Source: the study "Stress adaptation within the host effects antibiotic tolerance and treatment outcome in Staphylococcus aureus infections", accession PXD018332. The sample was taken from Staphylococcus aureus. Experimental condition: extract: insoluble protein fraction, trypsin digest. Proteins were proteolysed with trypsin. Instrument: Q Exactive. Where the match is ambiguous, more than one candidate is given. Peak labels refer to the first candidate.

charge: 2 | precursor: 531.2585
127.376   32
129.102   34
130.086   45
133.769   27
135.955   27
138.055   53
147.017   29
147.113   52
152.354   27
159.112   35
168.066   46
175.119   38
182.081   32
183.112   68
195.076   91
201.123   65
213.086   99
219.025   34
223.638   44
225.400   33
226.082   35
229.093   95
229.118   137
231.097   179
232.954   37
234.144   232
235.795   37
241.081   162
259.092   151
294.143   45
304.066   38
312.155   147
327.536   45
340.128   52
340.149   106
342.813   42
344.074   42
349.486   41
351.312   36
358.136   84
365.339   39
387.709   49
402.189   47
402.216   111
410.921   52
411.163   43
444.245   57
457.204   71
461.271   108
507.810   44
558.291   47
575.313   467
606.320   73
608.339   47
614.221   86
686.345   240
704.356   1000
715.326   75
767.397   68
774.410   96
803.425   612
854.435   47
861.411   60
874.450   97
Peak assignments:
mz,ion
129.10,y1-H2O
130.09,y1-NH3
147.11,y1
183.11,internal LS-H2O
201.12,internal LS
229.09,internal NN
229.12,internal EV
231.10,a2
234.14,y2
241.08,b2-H2O
259.09,b2
340.13,internal ENN-H2O
340.15,b3-H2O
358.14,internal ENN
402.22,y7²⁺
444.25,y4-NH3
457.20,internal VENN
461.27,y4
558.29,y5-NH3
575.31,y5
686.35,y6-H2O
704.36,y6
803.43,y7
Assignment: EEVENNLSK
Match probability: 0.99
Modifications: none
Formula: C43H72N12O19
Theoretical neutral mass: 1060.5037 Da
Share of listed intensity explained: 66%
Protein match: Uncharacterized protein SAV1226 (SAV1226, Q99UP2)
Position in protein: 54-62
Precursor neutral mass: 1060.502 Da
Stretches of unproven order: N6-L7